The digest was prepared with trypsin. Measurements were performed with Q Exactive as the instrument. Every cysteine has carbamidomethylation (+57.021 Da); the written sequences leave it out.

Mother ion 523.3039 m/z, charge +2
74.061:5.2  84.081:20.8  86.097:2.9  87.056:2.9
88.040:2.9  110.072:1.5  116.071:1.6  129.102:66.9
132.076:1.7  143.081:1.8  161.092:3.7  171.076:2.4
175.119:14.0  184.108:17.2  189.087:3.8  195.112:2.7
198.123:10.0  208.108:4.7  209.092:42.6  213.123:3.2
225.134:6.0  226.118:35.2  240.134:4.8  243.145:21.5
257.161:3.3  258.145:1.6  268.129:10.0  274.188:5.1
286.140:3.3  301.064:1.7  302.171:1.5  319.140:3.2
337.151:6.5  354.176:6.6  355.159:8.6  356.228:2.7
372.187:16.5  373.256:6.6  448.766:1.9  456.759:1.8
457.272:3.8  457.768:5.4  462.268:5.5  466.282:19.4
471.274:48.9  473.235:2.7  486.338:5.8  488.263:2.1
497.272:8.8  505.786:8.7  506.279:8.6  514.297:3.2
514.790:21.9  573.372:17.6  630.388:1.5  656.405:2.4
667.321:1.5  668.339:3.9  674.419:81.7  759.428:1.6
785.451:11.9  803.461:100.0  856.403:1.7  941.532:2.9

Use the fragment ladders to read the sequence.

Since the precursor at m/z 523.3039 has charge 2+, its neutral mass is 1044.593 Da.

y series | from C-terminus | start H2O + H+ (19.018):
y1 175.119: +156.101 = R
y2 274.188: +99.069 = V
y3 373.256: +99.068 = V
y4 486.338: +113.082 = L/I
y5 573.372: +87.034 = S
y6 674.419: +101.047 = T
y7 803.461: +129.042 = E
From the final y ion to the full peptide (MH+): 242.14 = a gap that could be E + L/I, or K + N

b series read N-terminus first; origin at a proton (1.007):
b2 243.145: +242.138 = a gap that could be E + L/I, or K + N
b3 372.187: +129.042 = E
b4 473.235: +101.048 = T

The steps fix <242.138>ETSLVVR, where a mass stands for residues that they leave open. Leu and Ile weigh the same, so both are written L.

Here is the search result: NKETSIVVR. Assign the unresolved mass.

NK accounts for the 242.138 gap (calc. 242.138).
The whole peptide comes to 1044.593 Da, against 1044.593 measured.

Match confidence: almost certain, 99%
Annotation: 74.061 -> immonium T | 84.081 -> immonium K-NH3 | 86.097 -> immonium L/I | 87.056 -> a1 | 161.092 -> int TS-CO | 171.076 -> int TS-H2O | 175.119 -> y1 | 189.087 -> int TS | 225.134 -> b2-H2O | 226.118 -> b2-NH3 | 240.134 -> int KE-H2O | 243.145 -> b2 | 257.161 -> y2-NH3 | 258.145 -> int KE | 274.188 -> y2 | 302.171 -> int TSI | 354.176 -> b3-H2O | 355.159 -> b3-NH3 | 356.228 -> y3-NH3 | 372.187 -> b3 | 373.256 -> y3 | 457.272 -> y8-H2O++ | 457.768 -> y8-NH3++ | 466.282 -> y8++ | 473.235 -> b4 | 486.338 -> y4 | 514.297 -> prec-H2O++ | 514.790 -> prec-NH3++ | 573.372 -> y5 | 656.405 -> y6-H2O | 674.419 -> y6 | 785.451 -> y7-H2O | 803.461 -> y7